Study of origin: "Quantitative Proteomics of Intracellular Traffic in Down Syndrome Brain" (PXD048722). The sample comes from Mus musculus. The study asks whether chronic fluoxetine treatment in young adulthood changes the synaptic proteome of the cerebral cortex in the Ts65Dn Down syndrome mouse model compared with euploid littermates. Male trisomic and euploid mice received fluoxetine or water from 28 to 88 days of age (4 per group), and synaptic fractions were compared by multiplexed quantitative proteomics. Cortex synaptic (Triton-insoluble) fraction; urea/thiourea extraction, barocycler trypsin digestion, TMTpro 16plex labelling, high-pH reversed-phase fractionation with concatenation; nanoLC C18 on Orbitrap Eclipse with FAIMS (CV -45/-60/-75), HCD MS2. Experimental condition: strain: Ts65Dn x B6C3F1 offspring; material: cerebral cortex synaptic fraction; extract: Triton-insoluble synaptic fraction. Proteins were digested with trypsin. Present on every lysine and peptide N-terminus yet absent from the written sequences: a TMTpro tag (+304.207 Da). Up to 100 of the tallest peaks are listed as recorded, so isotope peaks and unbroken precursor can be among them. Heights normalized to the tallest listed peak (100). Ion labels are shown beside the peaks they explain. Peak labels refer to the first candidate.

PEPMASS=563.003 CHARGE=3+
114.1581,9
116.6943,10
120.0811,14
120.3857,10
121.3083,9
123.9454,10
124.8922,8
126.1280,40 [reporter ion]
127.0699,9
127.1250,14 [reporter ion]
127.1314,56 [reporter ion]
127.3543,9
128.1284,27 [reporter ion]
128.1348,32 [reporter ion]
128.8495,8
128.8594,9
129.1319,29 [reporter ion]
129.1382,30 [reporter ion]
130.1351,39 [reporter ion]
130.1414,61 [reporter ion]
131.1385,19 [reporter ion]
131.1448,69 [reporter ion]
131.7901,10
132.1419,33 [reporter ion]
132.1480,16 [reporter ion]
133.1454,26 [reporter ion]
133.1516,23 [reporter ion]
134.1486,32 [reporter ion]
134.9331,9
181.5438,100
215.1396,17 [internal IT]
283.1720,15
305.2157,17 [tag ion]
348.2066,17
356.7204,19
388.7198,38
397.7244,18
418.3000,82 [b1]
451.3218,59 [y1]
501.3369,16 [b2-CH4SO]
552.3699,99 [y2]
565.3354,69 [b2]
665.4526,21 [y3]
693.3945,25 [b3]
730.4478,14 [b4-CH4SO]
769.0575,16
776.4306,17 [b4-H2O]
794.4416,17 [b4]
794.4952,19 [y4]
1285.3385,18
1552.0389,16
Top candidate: IM[Oxidation]QTVEITK
ID confidence: near certain, 99%
Other contenders: -
Modifications: oxidation on M2; Monoisotopic mass: 1685.9883 Da; Bonds covered: 8 of 8; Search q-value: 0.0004; Neutral mass: 1685.987 Da